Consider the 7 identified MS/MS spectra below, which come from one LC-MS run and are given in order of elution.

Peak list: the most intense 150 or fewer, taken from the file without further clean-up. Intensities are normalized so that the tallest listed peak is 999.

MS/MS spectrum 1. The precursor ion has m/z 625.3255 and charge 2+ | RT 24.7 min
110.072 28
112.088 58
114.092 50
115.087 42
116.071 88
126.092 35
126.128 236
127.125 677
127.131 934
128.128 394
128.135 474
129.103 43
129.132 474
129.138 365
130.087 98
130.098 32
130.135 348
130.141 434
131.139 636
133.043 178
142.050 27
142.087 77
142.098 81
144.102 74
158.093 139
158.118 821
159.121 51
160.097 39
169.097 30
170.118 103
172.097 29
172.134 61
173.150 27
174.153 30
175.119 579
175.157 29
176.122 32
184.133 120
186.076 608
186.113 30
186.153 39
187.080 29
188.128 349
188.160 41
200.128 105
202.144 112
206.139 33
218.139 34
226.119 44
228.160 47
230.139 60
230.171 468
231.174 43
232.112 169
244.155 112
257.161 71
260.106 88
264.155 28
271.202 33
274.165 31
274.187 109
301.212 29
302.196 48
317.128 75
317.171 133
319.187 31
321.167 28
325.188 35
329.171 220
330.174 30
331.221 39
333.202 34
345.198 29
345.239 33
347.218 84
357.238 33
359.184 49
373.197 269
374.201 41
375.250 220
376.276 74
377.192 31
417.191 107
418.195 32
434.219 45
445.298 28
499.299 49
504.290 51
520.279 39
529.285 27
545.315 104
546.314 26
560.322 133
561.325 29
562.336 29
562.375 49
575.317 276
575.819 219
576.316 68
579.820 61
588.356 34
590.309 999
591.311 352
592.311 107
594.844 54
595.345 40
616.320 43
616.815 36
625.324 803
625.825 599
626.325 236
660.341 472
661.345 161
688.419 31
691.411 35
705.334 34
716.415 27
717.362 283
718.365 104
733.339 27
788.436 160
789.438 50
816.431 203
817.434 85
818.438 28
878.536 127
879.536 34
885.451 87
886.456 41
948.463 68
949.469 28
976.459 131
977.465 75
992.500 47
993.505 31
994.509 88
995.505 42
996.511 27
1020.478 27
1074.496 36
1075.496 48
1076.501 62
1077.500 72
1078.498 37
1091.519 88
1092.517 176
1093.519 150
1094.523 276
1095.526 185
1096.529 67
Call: (tmt)-SK(succ)DGVC(cam)VR
Estimated confidence: high, 90%
Peak assignments:
y1 175.119
y2 274.187
y3 434.219
y5 590.309
y6 705.334
b2 545.315
b3 660.341
b4 717.362
b4++ 359.184
b5 816.431
b6 976.459
y1-NH3 158.093
y2-NH3 257.161
y3-NH3 417.191
a5 788.436
a6 948.463
prec-H2O++ 616.320
prec++ 625.324
int(GVC(cam)) 317.128
Imm-R-NH3 112.088
Imm-C(cam) 133.043
cleaved tag 230.171
reporter ion 126.128
reporter ion 127.125
reporter ion 127.131
reporter ion 128.128
reporter ion 128.135
reporter ion 129.132
reporter ion 129.138
reporter ion 130.135
reporter ion 130.141
reporter ion 131.139
y1 M+1 176.122
cleaved tag M+1 231.174
y3-NH3 M+1 418.195
b2 M+1 546.314
y5 M+1 591.311
y5 M+2 592.311
prec++ M+1 625.825
prec++ M+2 626.325
b3 M+1 661.345
b4 M+1 718.365
a5 M+1 789.438
b5 M+1 817.434
b5 M+2 818.438
a6 M+1 949.469
b6 M+1 977.465

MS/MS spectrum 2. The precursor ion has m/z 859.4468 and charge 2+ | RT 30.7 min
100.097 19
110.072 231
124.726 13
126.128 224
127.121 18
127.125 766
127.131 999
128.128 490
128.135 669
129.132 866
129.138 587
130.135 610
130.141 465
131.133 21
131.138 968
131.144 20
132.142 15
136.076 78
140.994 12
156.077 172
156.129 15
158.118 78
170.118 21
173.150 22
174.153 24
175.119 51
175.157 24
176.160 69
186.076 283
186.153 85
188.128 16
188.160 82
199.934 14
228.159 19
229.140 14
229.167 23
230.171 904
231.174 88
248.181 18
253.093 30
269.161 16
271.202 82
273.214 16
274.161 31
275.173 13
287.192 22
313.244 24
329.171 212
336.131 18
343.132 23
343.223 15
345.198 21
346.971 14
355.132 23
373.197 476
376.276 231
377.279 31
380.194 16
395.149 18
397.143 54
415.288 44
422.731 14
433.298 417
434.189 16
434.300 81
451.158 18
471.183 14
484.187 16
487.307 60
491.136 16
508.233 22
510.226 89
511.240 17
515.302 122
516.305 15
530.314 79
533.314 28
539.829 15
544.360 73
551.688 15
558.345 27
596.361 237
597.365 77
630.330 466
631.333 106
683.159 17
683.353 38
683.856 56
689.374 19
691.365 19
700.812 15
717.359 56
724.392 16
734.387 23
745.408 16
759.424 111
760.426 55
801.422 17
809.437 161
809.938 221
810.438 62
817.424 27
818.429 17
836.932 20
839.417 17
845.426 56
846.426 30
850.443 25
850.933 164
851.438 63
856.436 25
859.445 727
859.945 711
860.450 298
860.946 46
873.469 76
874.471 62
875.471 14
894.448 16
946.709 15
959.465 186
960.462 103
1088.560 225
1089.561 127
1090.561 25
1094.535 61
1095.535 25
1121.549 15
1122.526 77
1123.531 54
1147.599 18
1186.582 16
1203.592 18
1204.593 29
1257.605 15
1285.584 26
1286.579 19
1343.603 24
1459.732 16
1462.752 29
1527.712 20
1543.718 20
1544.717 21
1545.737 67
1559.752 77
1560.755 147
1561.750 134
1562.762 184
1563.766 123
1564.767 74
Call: (tmt)-GK(succ)DSQNYYGK(tmt)
Estimated confidence: high, 90%
Peak assignments:
y1 376.276
y2 433.298
y3 596.361
y4 759.424
y5 873.469
y7 1088.560
y8 1203.592
b1 287.192
b2 515.302
b3 630.330
b4 717.359
b5 845.426
b6 959.465
b7 1122.526
b8 1285.584
y2-H2O 415.288
y5-NH3 856.436
a2 487.307
a5 817.424
a7 1094.535
prec-H2O++ 850.443
prec-NH3++ 850.933
prec++ 859.445
Imm-Y 136.076
cleaved tag 230.171
reporter ion 126.128
reporter ion 127.121
reporter ion 127.125
reporter ion 127.131
reporter ion 128.128
reporter ion 128.135
reporter ion 129.132
reporter ion 129.138
reporter ion 130.135
reporter ion 130.141
reporter ion 131.133
reporter ion 131.138
reporter ion 131.144
reporter ion M+1 132.142
cleaved tag M+1 231.174
y1 M+1 377.279
y2 M+1 434.300
b2 M+1 516.305
y3 M+1 597.365
b3 M+1 631.333
y4 M+1 760.426
a5 M+1 818.429
b5 M+1 846.426
prec-NH3++ M+1 851.438
prec++ M+1 859.945
prec++ M+2 860.450
prec++ M+3 860.946
y5 M+1 874.471
y5 M+2 875.471
b6 M+1 960.462
y7 M+1 1089.561
y7 M+2 1090.561
a7 M+1 1095.535
b7 M+1 1123.531
b8 M+1 1286.579

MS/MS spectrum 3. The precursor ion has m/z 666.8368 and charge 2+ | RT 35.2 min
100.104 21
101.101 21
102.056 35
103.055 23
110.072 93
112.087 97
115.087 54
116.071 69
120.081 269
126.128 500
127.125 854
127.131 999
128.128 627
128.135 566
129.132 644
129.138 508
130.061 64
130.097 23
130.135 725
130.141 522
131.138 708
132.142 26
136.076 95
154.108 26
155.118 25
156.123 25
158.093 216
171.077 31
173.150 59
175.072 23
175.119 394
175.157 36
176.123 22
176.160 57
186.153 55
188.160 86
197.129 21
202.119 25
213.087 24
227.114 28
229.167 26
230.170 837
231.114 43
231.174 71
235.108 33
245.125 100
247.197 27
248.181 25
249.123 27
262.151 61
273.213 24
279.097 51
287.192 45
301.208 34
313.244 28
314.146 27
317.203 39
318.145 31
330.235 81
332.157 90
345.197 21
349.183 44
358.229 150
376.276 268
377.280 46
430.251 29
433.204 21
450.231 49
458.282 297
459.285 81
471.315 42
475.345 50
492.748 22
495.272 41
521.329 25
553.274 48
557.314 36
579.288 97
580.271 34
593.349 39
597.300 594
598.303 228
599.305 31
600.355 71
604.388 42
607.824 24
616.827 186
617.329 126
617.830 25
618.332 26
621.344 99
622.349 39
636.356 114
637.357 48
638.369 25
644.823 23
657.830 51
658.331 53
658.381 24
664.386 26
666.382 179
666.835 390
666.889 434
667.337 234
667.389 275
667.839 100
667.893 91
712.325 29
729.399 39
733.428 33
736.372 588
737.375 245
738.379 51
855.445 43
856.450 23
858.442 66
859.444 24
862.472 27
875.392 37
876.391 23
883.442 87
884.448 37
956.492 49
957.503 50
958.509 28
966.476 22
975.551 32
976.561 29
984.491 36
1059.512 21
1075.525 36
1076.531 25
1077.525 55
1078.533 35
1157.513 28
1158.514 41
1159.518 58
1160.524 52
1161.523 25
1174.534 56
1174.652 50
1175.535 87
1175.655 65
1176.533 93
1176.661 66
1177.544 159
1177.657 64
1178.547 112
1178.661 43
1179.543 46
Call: (tmt)-K(succ)YDFTSSR
Estimated confidence: high, 90%
Peak assignments:
y1 175.119
y2 262.151
y3 349.183
y4 450.231
y5 597.300
y6 712.325
y7 875.392
b1 458.282
b2 621.344
b3 736.372
b4 883.442
b5 984.491
b5++ 492.748
y1-NH3 158.093
y2-NH3 245.125
y3-NH3 332.157
y4-NH3 433.204
y5-H2O 579.288
y5-NH3 580.271
b5-H2O 966.476
a2 593.349
a4 855.445
a5 956.492
prec-H2O++ 657.830
prec++ 666.835
int(SS) 175.072
int(FT-H2O) 231.114
int(FT) 249.123
int(YD) 279.097
Imm-R-NH3 112.087
Imm-F 120.081
Imm-Y 136.076
cleaved tag 230.170
reporter ion 126.128
reporter ion 127.125
reporter ion 127.131
reporter ion 128.128
reporter ion 128.135
reporter ion 129.132
reporter ion 129.138
reporter ion 130.135
reporter ion 130.141
reporter ion 131.138
reporter ion M+1 132.142
y1 M+1 176.123
cleaved tag M+1 231.174
b1 M+1 459.285
y5 M+1 598.303
y5 M+2 599.305
b2 M+1 622.349
prec-H2O++ M+1 658.331
prec++ M+1 667.337
prec++ M+2 667.839
b3 M+1 737.375
b3 M+2 738.379
a4 M+1 856.450
y7 M+1 876.391
b4 M+1 884.448
a5 M+1 957.503
a5 M+2 958.509

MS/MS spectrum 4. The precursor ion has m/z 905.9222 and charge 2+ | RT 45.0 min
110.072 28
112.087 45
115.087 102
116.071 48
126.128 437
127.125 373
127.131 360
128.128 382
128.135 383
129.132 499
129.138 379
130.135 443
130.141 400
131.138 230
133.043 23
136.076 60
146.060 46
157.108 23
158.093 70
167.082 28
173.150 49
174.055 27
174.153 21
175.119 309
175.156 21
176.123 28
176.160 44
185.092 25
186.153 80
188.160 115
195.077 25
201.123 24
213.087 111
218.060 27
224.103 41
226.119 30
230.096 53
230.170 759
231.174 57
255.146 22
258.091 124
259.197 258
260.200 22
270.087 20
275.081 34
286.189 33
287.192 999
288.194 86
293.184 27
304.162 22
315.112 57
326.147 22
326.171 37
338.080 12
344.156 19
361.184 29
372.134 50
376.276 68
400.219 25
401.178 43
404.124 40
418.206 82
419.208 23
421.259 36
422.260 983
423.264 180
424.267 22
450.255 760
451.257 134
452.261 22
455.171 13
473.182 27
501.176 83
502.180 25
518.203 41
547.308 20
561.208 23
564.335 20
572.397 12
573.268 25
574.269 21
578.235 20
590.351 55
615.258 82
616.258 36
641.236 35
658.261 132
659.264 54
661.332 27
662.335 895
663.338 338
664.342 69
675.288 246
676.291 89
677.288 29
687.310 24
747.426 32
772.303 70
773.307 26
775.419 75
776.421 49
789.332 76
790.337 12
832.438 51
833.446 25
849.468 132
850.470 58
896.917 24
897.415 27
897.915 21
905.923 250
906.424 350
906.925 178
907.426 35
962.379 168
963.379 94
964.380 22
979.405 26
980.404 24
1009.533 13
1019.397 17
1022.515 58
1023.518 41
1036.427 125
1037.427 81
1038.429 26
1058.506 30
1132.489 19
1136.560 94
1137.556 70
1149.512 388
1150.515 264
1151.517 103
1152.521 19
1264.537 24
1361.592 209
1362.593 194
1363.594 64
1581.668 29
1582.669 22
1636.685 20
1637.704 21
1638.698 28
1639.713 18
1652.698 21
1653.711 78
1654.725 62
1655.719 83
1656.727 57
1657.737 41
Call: (tmt)-GYPDIGW(kyn)NPC(cam)GGER
Estimated confidence: high, 90%
Peak assignments:
y1 175.119
y2 304.162
y3 361.184
y4 418.206
y5 578.235
y6 675.288
y7 789.332
y8 979.405
y9 1036.427
y10 1149.512
y11 1264.537
y12 1361.592
b1 287.192
b2 450.255
b3 547.308
b4 662.335
b5 775.419
b6 832.438
b7 1022.515
b8 1136.560
y1-H2O 157.108
y1-NH3 158.093
y3-NH3 344.156
y4-NH3 401.178
y5-NH3 561.208
y6-NH3 658.261
y7-NH3 772.303
y8-NH3 962.379
y9-NH3 1019.397
y10-NH3 1132.489
a1 259.197
a2 422.260
a5 747.426
prec-H2O++ 896.917
prec++ 905.923
int(PD-CO) 185.092
int(PD) 213.087
int(C(cam)G) 218.060
int(PC(cam)-CO) 230.096
int(PC(cam)) 258.091
int(C(cam)GG) 275.081
int(PC(cam)G) 315.112
int(PDI) 326.171
int(NPC(cam)) 372.134
int(C(cam)GGE) 404.124
int(PC(cam)GGE) 501.176
int(PDIGW(kyn)) 573.268
int(PDIGW(kyn)N) 687.310
Imm-R-NH3 112.087
Imm-C(cam) 133.043
Imm-Y 136.076
cleaved tag 230.170
reporter ion 126.128
reporter ion 127.125
reporter ion 127.131
reporter ion 128.128
reporter ion 128.135
reporter ion 129.132
reporter ion 129.138
reporter ion 130.135
reporter ion 130.141
reporter ion 131.138
y1 M+1 176.123
cleaved tag M+1 231.174
a1 M+1 260.200
b1 M+1 288.194
y4 M+1 419.208
a2 M+1 423.264
a2 M+2 424.267
b2 M+1 451.257
b2 M+2 452.261
int(PC(cam)GGE) M+1 502.180
y6-NH3 M+1 659.264
b4 M+1 663.338
b4 M+2 664.342
y6 M+1 676.291
y7-NH3 M+1 773.307
b5 M+1 776.421
y7 M+1 790.337
b6 M+1 833.446
prec-H2O++ M+1 897.415
prec-H2O++ M+2 897.915
prec++ M+1 906.424
prec++ M+2 906.925
prec++ M+3 907.426
y8-NH3 M+1 963.379
y8-NH3 M+2 964.380
y8 M+1 980.404
b7 M+1 1023.518
y9 M+1 1037.427
y9 M+2 1038.429
b8 M+1 1137.556
y10 M+1 1150.515
y10 M+2 1151.517
y10 M+3 1152.521
y12 M+1 1362.593
y12 M+2 1363.594

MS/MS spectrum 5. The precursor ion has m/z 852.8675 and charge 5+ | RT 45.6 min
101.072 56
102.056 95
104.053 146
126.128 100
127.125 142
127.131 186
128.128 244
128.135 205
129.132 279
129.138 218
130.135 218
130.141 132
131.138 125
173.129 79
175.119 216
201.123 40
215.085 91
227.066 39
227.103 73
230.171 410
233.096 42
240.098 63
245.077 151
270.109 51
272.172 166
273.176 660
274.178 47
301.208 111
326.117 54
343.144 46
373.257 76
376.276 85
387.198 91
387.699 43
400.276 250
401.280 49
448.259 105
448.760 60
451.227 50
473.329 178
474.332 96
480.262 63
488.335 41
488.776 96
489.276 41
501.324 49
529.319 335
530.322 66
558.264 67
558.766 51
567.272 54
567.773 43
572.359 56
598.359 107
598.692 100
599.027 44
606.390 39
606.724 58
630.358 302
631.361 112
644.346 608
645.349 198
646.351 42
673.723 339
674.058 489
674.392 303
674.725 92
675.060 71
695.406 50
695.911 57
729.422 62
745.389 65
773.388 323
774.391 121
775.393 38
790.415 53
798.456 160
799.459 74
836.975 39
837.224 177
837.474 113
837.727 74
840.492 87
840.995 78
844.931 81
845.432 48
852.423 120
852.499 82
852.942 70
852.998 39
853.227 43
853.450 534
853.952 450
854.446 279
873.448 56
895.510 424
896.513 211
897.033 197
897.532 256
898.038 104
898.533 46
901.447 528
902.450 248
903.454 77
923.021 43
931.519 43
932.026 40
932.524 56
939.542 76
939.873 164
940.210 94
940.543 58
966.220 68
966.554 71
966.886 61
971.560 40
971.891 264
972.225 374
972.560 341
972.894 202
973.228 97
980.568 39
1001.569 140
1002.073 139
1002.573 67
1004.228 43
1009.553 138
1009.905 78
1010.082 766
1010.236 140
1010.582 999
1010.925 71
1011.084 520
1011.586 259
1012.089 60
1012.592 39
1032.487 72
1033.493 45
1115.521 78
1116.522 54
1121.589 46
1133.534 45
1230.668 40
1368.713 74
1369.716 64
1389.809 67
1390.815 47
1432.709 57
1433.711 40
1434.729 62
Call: (tmt)-AVEDEQMTVNPPEK(tmt)VDPELPK(tmt)PLRNDQEVVR as its M+1 isotope
Estimated confidence: very high, 98%
Peak assignments:
y1 175.119
y3 373.257
y5 630.358
y6 745.389
y12++ 840.492
y13++ 897.033
y13+++ 598.359
y15++ 1010.082
y15+++ 673.723
y20+++ 939.542
y21+++ 971.891
y22+++ 1009.905
b1 301.208
b2 400.276
b3 529.319
b4 644.346
b5 773.388
b6 901.447
b7 1032.487
b8 1133.534
y15-NH3++ 1001.569
b8-H2O 1115.521
a3 501.324
a6 873.448
int(TV-CO) 173.129
int(TV) 201.123
int(MT-H2O) 215.085
int(ED-H2O) 227.066
int(PE) 227.103
int(MT) 233.096
int(ED) 245.077
int(K(tmt)VD) 572.359
int(PEK(tmt)VD) 798.456
int(PPEK(tmt)VD) 895.510
Imm-Q 101.072
Imm-E 102.056
Imm-M 104.053
cleaved tag 230.171
reporter ion 126.128
reporter ion 127.125
reporter ion 127.131
reporter ion 128.128
reporter ion 128.135
reporter ion 129.132
reporter ion 129.138
reporter ion 130.135
reporter ion 130.141
reporter ion 131.138
b2 M+1 401.280
b3 M+1 530.322
y13+++ M+1 598.692
y13+++ M+2 599.027
y5 M+1 631.361
b4 M+1 645.349
b4 M+2 646.351
y15+++ M+1 674.058
y15+++ M+2 674.392
y15+++ M+3 674.725
b5 M+1 774.391
b5 M+2 775.393
int(PEK(tmt)VD) M+1 799.459
y12++ M+1 840.995
int(PPEK(tmt)VD) M+1 896.513
y13++ M+1 897.532
y13++ M+2 898.038
y13++ M+3 898.533
b6 M+1 902.450
b6 M+2 903.454
y20+++ M+1 939.873
y20+++ M+2 940.210
y20+++ M+3 940.543
y21+++ M+1 972.225
y21+++ M+2 972.560
y21+++ M+3 972.894
y15-NH3++ M+1 1002.073
y15-NH3++ M+2 1002.573
y22+++ M+1 1010.236
y15++ M+1 1010.582
y15++ M+2 1011.084
y15++ M+3 1011.586
b7 M+1 1033.493
b8-H2O M+1 1116.522

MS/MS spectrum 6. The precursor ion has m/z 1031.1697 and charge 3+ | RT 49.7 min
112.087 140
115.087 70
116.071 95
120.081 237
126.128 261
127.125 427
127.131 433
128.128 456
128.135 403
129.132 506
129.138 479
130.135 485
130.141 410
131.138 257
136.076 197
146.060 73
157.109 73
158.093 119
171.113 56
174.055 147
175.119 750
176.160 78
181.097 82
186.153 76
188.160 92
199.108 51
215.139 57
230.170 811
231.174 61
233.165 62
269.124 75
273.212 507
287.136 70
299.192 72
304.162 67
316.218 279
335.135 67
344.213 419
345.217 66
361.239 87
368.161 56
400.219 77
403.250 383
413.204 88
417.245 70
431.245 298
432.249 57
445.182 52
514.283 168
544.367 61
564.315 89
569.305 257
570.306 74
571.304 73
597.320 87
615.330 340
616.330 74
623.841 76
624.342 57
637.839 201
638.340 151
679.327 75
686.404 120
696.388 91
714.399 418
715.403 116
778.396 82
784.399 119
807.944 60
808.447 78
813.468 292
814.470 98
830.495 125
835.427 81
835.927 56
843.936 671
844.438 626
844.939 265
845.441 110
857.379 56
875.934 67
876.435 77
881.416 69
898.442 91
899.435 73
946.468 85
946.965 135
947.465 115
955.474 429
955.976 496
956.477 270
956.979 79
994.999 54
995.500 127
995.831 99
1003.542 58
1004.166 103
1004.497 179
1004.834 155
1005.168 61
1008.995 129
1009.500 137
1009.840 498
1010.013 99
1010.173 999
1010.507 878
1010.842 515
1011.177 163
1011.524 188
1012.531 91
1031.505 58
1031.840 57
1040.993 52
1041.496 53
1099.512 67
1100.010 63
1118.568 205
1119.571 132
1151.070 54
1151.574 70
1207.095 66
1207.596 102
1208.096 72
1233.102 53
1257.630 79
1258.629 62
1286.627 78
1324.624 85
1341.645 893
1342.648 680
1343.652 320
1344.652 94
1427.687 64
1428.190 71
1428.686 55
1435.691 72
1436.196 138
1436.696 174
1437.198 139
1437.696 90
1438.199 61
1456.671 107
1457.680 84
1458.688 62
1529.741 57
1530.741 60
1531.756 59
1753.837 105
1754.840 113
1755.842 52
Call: (tmt)-NSM(ox)TVVW(kyn)DRPTVDGGSEINGYFLER
Estimated confidence: high, 85%
Peak assignments:
y1 175.119
y2 304.162
y3 417.245
y4 564.315
y6 784.399
y7 898.442
y12 1341.645
y13 1456.671
y16 1753.837
y17++ 955.474
y21++ 1207.095
b1 344.213
b2 431.245
b4 679.327
b5 778.396
b13++ 875.934
b17++ 1040.993
y1-H2O 157.109
y1-NH3 158.093
y2-NH3 287.136
y3-NH3 400.219
y7-NH3 881.416
y12-NH3 1324.624
y17-H2O++ 946.468
y17-NH3++ 946.965
y19-NH3++ 1099.512
b3-CH4SO 514.283
b4-CH4SO 615.330
b5-CH4SO 714.399
b6-CH4SO 813.468
b7-CH4SO 1003.542
b8-CH4SO 1118.568
a1 316.218
a2 403.250
prec-CH4SO+++ 1009.840
int(PT-CO) 171.113
int(PT-H2O) 181.097
int(PT) 199.108
int(NGY) 335.135
int(GYF) 368.161
int(PTVD) 413.204
Imm-R-NH3 112.087
Imm-F 120.081
Imm-Y 136.076
cleaved tag 230.170
reporter ion 126.128
reporter ion 127.125
reporter ion 127.131
reporter ion 128.128
reporter ion 128.135
reporter ion 129.132
reporter ion 129.138
reporter ion 130.135
reporter ion 130.141
reporter ion 131.138
cleaved tag M+1 231.174
b1 M+1 345.217
b2 M+1 432.249
b4-CH4SO M+1 616.330
b5-CH4SO M+1 715.403
b6-CH4SO M+1 814.470
b13++ M+1 876.435
y17-NH3++ M+1 947.465
y17++ M+1 955.976
y17++ M+2 956.477
y17++ M+3 956.979
prec-CH4SO+++ M+1 1010.173
prec-CH4SO+++ M+2 1010.507
prec-CH4SO+++ M+3 1010.842
b17++ M+1 1041.496
y19-NH3++ M+1 1100.010
b8-CH4SO M+1 1119.571
y21++ M+1 1207.596
y21++ M+2 1208.096
y12 M+1 1342.648
y12 M+2 1343.652
y12 M+3 1344.652
y13 M+1 1457.680
y13 M+2 1458.688
y16 M+1 1754.840
y16 M+2 1755.842

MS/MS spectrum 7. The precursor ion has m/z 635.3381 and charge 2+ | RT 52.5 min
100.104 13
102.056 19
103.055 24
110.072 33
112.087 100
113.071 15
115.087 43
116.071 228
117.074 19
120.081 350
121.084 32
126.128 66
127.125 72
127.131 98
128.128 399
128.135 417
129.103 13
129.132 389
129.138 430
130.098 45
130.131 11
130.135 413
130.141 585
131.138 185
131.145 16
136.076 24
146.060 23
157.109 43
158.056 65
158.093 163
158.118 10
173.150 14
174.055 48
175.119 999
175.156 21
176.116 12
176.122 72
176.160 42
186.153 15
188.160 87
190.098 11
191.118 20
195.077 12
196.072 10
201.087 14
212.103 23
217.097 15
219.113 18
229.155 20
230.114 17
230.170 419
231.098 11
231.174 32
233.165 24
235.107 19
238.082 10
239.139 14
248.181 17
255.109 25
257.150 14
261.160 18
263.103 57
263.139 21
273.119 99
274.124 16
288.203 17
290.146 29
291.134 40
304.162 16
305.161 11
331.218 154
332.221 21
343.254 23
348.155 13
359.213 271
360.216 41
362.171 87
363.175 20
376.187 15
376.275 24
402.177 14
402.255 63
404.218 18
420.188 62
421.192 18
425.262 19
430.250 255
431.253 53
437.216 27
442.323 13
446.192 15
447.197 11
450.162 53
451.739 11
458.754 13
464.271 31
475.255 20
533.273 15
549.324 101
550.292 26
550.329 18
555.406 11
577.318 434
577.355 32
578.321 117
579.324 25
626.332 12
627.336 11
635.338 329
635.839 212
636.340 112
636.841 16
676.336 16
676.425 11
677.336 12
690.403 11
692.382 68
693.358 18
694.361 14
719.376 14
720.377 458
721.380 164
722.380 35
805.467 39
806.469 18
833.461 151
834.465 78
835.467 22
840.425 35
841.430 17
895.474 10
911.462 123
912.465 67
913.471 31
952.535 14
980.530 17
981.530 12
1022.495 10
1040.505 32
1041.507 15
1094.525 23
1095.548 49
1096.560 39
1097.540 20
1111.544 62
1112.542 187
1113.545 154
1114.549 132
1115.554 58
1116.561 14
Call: (tmt)-EAFE(me)LFDR
Estimated confidence: high, 90%
Peak assignments:
y1 175.119
y2 290.146
y3 437.216
y5 693.358
y6 840.425
y7 911.462
b1 359.213
b2 430.250
b3 577.318
b4 720.377
b5 833.461
b6 980.530
b7 1095.548
y1-H2O 157.109
y1-NH3 158.093
y2-NH3 273.119
y3-NH3 420.188
y4-NH3 533.273
y5-NH3 676.336
a1 331.218
a2 402.255
a3 549.324
a4 692.382
a5 805.467
a6 952.535
prec-H2O++ 626.332
prec++ 635.338
int(AF-CO) 191.118
int(AF) 219.113
int(E(me)L-CO) 229.155
int(LF-CO) 233.165
int(FD-CO) 235.107
int(E(me)L-H2O) 239.139
int(E(me)L) 257.150
int(LF) 261.160
int(FD) 263.103
int(FE(me)-CO) 263.139
int(FE(me)) 291.134
int(AFE(me)) 362.171
int(LFD) 376.187
int(FE(me)L) 404.218
int(AFE(me)L) 475.255
Imm-E 102.056
Imm-R-NH3 112.087
Imm-F 120.081
cleaved tag 230.170
reporter ion 126.128
reporter ion 127.125
reporter ion 127.131
reporter ion 128.128
reporter ion 128.135
reporter ion 129.132
reporter ion 129.138
reporter ion 130.131
reporter ion 130.135
reporter ion 130.141
reporter ion 131.138
reporter ion 131.145
Imm-F M+1 121.084
y1 M+1 176.122
cleaved tag M+1 231.174
y2-NH3 M+1 274.124
a1 M+1 332.221
b1 M+1 360.216
int(AFE(me)) M+1 363.175
y3-NH3 M+1 421.192
b2 M+1 431.253
a3 M+1 550.329
b3 M+1 578.321
b3 M+2 579.324
prec++ M+1 635.839
prec++ M+2 636.340
prec++ M+3 636.841
y5-NH3 M+1 677.336
y5 M+1 694.361
b4 M+1 721.380
b4 M+2 722.380
a5 M+1 806.469
b5 M+1 834.465
b5 M+2 835.467
y6 M+1 841.430
y7 M+1 912.465
y7 M+2 913.471
b6 M+1 981.530
b7 M+1 1096.560

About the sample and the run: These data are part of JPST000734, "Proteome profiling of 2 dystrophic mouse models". Sample: Mus musculus. Conditions of this sample: strain: C57BL/6 background; material: tibialis anterior muscle; health: mixed: healthy and Duchenne muscular dystrophy models; time: 16 weeks of age; multiplexed genotypes: wild type, mdx, mdx52 (3 mice each); fraction: IEF fraction 36. The peptides result from digestion with trypsin. Data were collected with HCD fragmentation on Q Exactive.